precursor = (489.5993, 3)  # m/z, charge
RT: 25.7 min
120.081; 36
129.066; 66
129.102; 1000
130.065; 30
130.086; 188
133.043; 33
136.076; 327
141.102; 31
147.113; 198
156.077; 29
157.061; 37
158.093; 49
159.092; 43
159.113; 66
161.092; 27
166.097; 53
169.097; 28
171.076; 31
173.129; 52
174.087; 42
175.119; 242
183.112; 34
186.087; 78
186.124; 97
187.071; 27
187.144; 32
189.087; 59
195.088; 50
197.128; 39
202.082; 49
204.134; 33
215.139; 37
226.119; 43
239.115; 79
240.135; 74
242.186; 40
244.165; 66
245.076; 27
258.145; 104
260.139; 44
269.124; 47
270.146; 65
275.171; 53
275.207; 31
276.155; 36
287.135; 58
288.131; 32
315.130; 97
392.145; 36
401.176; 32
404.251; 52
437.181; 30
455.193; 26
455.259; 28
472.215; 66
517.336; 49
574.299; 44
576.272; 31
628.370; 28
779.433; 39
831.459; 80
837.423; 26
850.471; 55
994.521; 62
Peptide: GKTSVYGEQLKEK
Confidence: 99%
Runners-up: none in contention
PTMs: none
Monoisotopic mass: 1465.7777 Da
Share of listed intensity explained: 52%
Bond coverage: 7 of 12
Neutral mass: 1465.776 Da
Residues whose order the peaks leave open: G1-K2, T3-V5, G7-Q9
Peak annotations: 129.102 = y1-H2O | 130.086 = y1-NH3 | 136.076 = immonium Y | 147.113 = y1 | 169.097 = b2-NH3 | 186.124 = b2 | 258.145 = y2-H2O | 270.146 = b3-NH3 | 276.155 = y2 | 315.130 = int GEQ | 404.251 = y3 | 455.259 = b5-H2O | 517.336 = y4 | 628.370 = y5-NH3 | 831.459 = y7 | 994.521 = y8

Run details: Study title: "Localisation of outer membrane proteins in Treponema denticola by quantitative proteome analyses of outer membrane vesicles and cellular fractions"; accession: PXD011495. Sample origin: Treponema denticola ATCC 35405. Sample details: strain: ATCC 35405. Proteins were digested with trypsin. Tandem mass spectra were obtained on Q Exactive.